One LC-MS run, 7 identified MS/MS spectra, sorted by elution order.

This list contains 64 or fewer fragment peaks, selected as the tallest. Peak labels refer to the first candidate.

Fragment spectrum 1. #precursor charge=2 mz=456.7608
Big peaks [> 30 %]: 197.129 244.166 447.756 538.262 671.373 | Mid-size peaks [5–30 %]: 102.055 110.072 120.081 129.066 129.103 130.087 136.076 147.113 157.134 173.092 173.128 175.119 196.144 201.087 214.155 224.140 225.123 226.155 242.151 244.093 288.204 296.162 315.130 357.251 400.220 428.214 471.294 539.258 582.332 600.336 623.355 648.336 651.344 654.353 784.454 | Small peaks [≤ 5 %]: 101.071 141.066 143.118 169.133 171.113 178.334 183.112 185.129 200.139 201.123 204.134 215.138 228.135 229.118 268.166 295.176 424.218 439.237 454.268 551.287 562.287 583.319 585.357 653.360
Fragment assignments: y1 = 147.113, y2 = 244.166, y3 = 357.251, y4 = 471.294, y5 = 600.336, y6 = 671.373, y7 = 784.454, b2 = 242.151, y1-H2O = 129.103, y1-NH3 = 130.087, y2-H2O = 226.155, y4-NH3 = 454.268, y6-H2O = 653.360, b2-H2O = 224.140, b2-NH3 = 225.123, b3-H2O = 295.176, b3-NH3 = 296.162, b4-H2O = 424.218, b5-H2O = 538.262, b6-H2O = 651.344, a1 = 101.071, a2 = 214.155, p-H2O++ = 447.756, internal LA-CO = 157.134, internal AE-CO = 173.092, internal LA = 185.129, internal NL-CO = 200.139, internal AE = 201.087, internal NL = 228.135, internal EN = 244.093, internal AEN = 315.130, internal LAEN = 428.214, Imm-E = 102.055
First choice: QLAENLPK (99%)
Calculated monoisotopic mass: 911.5076 Da; Share of listed intensity explained: 68%; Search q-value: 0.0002

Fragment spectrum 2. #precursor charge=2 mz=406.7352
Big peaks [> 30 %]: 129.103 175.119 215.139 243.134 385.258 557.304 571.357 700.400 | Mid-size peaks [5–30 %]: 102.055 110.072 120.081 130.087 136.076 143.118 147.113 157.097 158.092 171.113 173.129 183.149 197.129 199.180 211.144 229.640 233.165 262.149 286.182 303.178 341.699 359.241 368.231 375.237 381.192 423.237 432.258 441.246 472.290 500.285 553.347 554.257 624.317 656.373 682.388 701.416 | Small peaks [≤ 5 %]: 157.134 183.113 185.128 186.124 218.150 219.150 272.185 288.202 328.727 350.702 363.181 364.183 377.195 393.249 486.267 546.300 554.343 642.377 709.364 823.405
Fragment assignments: y1 = 175.119, y2 = 288.202, y3 = 385.258, y4 = 500.285, y5 = 557.304, y6 = 656.373, b2 = 157.097, y1-NH3 = 158.092, y3-NH3 = 368.231, a2 = 129.103
First choice: GVVGDPLR (99%)
Calculated monoisotopic mass: 811.4552 Da; Share of listed intensity explained: 29%; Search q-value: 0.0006

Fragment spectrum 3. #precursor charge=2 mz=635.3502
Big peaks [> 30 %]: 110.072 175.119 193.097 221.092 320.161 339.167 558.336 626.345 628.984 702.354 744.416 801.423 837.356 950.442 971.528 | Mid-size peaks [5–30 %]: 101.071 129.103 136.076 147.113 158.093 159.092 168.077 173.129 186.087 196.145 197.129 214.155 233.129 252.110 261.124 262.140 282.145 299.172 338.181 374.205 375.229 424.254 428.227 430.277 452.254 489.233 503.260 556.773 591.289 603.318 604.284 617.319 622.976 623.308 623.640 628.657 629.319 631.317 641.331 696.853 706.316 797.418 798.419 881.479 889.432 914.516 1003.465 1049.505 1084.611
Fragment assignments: y1 = 175.119, y4 = 503.260, y5 = 631.317, y6 = 702.354, y7 = 801.423, y9 = 971.528, y10 = 1084.611, b2 = 186.087, b3 = 299.172, b2-H2O = 168.077, b3-NH3 = 282.145, b4-H2O = 338.181, b4-NH3 = 339.167, b5-NH3 = 452.254, a1 = 101.071, a2 = 158.093, p-H2O++ = 626.345
First choice: QGIGLVAQQAER (99%)
Calculated monoisotopic mass: 1268.6837 Da; Share of listed intensity explained: 37%; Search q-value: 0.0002
Probable co-eluting peptide: GYVLMDYHSGK [z=2] - y1 = 147.113, b2 = 221.092, b3 = 320.161, y4 = 428.227, y5 = 591.289, y6 = 706.316, y7 = 837.356, y8 = 950.442, y9 = 1049.505

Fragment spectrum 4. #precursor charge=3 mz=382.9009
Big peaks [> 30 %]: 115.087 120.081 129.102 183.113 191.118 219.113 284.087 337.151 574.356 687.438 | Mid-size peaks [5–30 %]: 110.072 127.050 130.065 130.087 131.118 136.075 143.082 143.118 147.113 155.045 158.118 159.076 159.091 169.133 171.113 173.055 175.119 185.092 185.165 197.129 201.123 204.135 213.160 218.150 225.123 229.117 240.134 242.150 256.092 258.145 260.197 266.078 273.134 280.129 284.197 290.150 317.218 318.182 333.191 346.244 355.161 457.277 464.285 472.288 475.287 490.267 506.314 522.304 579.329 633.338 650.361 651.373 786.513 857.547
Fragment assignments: y1 = 147.113, y2 = 218.150, y3 = 346.244, y4 = 475.287, y5 = 574.356, y6 = 687.438, y7 = 786.513, y8 = 857.547, b2 = 143.082, b3 = 290.150, y1-H2O = 129.102, y1-NH3 = 130.087, y2-NH3 = 201.123, y4-H2O = 457.277, a2 = 115.087, internal AVL = 284.197, internal FAV = 318.182, Imm-F = 120.081
First choice: AAFAVLVEKAK (99%)
Calculated monoisotopic mass: 1145.6808 Da; Share of listed intensity explained: 39%; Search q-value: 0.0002

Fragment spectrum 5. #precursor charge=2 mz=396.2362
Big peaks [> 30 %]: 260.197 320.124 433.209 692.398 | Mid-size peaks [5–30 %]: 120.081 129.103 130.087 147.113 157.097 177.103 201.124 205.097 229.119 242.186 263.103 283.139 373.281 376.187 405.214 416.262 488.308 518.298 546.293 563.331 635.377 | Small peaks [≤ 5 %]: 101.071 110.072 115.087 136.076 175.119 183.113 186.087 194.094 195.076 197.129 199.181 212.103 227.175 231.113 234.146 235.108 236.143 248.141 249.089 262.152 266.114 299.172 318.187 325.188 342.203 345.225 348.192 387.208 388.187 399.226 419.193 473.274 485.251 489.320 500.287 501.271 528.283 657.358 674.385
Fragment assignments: y1 = 147.113, y2 = 260.197, y3 = 373.281, y4 = 488.308, y5 = 635.377, y6 = 692.398, b2 = 157.097, b4 = 419.193, y1-NH3 = 130.087, y2-H2O = 242.186, y4-NH3++ = 236.143, y6-H2O = 674.385, a2 = 129.103, internal GF-CO = 177.103, internal IL-CO = 199.181, internal GF = 205.097, internal IL = 227.175, internal FD-CO = 235.108, internal FD = 263.103, internal GFD = 320.124, internal DIL = 342.203, internal GFDI = 433.209, Imm-F = 120.081
First choice: VGFDILK (99%)
Calculated monoisotopic mass: 790.4589 Da; Share of listed intensity explained: 72%; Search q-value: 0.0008
Probable co-eluting peptide: DLFAGIR [z=2] - y1 = 175.119, b2 = 229.119, y3 = 345.225, b3 = 376.187, y4 = 416.262, y5 = 563.331

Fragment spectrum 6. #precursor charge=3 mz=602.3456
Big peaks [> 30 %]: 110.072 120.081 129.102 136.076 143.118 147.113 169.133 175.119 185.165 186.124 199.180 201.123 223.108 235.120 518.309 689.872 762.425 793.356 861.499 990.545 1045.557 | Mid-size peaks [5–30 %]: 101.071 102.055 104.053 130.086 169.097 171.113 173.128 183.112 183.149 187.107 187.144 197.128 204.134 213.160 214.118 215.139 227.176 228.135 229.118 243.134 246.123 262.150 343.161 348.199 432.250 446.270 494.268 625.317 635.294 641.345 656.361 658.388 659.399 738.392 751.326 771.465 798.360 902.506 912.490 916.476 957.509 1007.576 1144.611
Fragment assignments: y1 = 175.119, y2 = 262.150, y4 = 446.270, y9 = 1045.557, y10 = 1144.611, y11++ = 641.345, y12++ = 689.872, b2 = 213.160, a2 = 185.165, Imm-E = 102.055, Imm-H = 110.072
First choice: IVTLPHVEDLEIAISR (99%)
Calculated monoisotopic mass: 1804.0094 Da; Share of listed intensity explained: 19%; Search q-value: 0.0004

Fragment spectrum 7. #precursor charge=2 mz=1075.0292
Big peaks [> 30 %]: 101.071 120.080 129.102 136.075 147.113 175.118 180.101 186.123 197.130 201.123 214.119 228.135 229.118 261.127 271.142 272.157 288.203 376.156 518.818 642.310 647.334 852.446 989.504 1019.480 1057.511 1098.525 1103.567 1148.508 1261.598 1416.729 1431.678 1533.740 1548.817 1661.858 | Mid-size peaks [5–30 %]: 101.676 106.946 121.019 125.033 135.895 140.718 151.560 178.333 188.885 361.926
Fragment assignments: y1 = 175.118, y2 = 288.203, y5 = 647.334, y8 = 1019.480, y9 = 1148.508, y10 = 1261.598, b2 = 261.127, b3 = 376.156, b2-CH4SO = 197.130, internal TGL = 272.157, Imm-Q = 101.071
First choice: LM(+15.99)DLQTGLIEWADETEIR (90%)
Calculated monoisotopic mass: 2148.0409 Da; Share of listed intensity explained: 29%; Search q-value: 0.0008

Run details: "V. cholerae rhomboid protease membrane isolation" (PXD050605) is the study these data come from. The origin of the sample is Vibrio cholerae O1 biovar El Tor str. N16961. Proteins were cut into peptides with trypsin. Instrument of acquisition: Orbitrap Fusion Lumos.